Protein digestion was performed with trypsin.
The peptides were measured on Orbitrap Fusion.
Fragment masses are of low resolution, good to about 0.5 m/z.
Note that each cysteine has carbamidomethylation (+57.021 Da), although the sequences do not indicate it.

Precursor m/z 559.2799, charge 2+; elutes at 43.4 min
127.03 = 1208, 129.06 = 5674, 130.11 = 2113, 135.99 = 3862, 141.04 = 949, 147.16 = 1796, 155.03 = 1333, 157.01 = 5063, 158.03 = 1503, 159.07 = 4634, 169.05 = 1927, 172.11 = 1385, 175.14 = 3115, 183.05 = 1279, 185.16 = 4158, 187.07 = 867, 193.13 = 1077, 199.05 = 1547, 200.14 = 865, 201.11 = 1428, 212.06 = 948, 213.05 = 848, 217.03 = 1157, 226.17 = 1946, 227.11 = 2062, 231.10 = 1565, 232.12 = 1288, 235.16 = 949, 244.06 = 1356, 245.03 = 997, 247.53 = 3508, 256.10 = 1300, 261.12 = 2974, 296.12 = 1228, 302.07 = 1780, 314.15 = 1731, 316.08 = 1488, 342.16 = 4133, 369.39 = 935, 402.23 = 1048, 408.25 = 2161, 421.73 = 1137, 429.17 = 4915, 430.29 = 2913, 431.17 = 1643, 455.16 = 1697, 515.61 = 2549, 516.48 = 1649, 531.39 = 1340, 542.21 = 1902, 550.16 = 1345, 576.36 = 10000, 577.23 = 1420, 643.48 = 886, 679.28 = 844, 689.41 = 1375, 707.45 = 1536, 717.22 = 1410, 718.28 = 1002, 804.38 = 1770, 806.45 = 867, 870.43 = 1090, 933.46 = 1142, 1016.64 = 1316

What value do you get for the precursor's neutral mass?
It is 1116.545 Da, since (m/z − 1.00728) × 2 gives that value.

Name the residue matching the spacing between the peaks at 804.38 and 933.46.
That is a gap of 129.08, so it matches glutamate (E) (residue mass 129.04).

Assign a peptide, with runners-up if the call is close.
* SPEDIPAFNK (0.99)

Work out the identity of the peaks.
147.16 = y1 +K | 261.12 = y2 +N | 408.25 = y3 +F | 576.36 = y5 +PA | 689.41 = y6 +I | 804.38 = y7 +D | 933.46 = y8 +E | 185.16 = b2 +SP | 314.15 = b3 +E | 429.17 = b4 +D | 542.21 = b5 +I | 129.06 = y1-H2O | 296.12 = b3-H2O | 157.01 = a2 | 550.16 = prec-H2O^2 | 577.23 = y5+i